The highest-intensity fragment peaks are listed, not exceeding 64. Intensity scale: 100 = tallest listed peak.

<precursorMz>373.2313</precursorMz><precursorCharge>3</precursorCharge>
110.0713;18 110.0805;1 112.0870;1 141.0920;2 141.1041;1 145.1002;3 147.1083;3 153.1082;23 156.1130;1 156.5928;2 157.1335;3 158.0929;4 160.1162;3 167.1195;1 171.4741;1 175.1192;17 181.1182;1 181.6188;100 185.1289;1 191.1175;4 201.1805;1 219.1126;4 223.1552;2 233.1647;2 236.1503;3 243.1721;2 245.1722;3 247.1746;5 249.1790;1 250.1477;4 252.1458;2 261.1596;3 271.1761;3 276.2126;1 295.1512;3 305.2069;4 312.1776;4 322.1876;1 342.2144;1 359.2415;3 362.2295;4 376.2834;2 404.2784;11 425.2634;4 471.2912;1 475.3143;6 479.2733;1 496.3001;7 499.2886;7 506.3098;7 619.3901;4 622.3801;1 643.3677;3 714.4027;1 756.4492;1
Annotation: 175.1192 -> y1 +R | 312.1776 -> y2 +H | 156.5928 -> y2^2 | 425.2634 -> y3 +L | 496.3001 -> y4 +A | 643.3677 -> y5 +F | 322.1876 -> y5^2 | 714.4027 -> y6 +A | 404.2784 -> b1 +[iTRAQ8plex]-V | 475.3143 -> b2 +A | 622.3801 -> b3 +F | 158.0929 -> y1-NH3 | 295.1512 -> y2-NH3 | 479.2733 -> y4-NH3 | 376.2834 -> a1 | 110.0713 -> Imm-H | 112.0870 -> Imm-R-NH3
Candidates, best first: {"[iTRAQ8plex]-VAFALHR": "99%"}
Formula: C45[13C]7H84N15[15N]O11; Precursor mass error: +0.9 ppm; Matched intensity: 28%; Backbone bonds with an ion: 6 of 6; Order not fixed by the main ion series: none

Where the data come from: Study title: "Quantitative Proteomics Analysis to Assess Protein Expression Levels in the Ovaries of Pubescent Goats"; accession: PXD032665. Derived from Capra hircus. Conditions of this sample: strain: Anhui white goat; material: ovary; itraq mix: prepubertal and pubertal ovaries. Enzyme: trypsin. Instrument: Q Exactive HF.